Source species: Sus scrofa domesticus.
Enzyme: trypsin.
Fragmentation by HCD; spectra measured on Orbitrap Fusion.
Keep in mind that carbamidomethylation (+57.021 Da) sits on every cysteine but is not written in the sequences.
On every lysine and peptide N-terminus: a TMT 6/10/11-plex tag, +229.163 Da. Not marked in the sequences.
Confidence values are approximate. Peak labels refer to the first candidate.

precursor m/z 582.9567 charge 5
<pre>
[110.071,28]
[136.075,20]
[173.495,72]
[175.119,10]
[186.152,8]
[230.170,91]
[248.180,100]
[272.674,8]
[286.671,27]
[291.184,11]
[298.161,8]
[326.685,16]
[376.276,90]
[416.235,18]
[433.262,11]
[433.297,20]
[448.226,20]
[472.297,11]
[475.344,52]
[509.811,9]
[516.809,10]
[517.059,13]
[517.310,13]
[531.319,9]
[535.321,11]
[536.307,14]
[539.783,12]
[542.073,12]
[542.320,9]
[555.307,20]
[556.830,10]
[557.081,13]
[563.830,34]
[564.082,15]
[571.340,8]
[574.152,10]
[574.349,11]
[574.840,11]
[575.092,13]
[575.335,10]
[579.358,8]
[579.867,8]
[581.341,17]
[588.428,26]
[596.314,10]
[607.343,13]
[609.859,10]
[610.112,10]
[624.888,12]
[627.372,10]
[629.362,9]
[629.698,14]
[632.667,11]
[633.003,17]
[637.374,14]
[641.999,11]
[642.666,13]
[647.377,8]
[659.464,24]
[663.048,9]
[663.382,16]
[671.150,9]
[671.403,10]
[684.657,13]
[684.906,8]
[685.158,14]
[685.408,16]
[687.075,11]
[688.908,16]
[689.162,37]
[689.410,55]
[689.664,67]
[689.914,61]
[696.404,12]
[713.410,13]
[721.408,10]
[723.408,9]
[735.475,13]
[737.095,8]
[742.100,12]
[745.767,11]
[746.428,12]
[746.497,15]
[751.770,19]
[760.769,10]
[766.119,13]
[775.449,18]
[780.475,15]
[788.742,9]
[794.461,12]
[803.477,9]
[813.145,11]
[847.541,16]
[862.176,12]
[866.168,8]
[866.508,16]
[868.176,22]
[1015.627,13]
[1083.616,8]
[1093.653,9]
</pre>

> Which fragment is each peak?
230.170 -> intact tag; 376.276 -> y1+; 475.344 -> y2+; 286.671 -> b3++; 588.428 -> y3+; 659.464 -> y4+; 555.307 -> b3-NH3+; 416.235 -> b2+; 847.541 -> y6+; 326.685 -> b4-NH3++; 746.497 -> y5+; 780.475 -> y17+++; 735.475 -> y10++; 1015.627 -> y8+; 721.408 -> b10++; 579.358 -> parent-H2O^5

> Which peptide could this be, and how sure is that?
ADRPATGEGKPKPATSALVK
Match confidence: 99%

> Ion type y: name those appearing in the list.
y1, y2, y3, y4, y5, y6, y8, y10 and y17.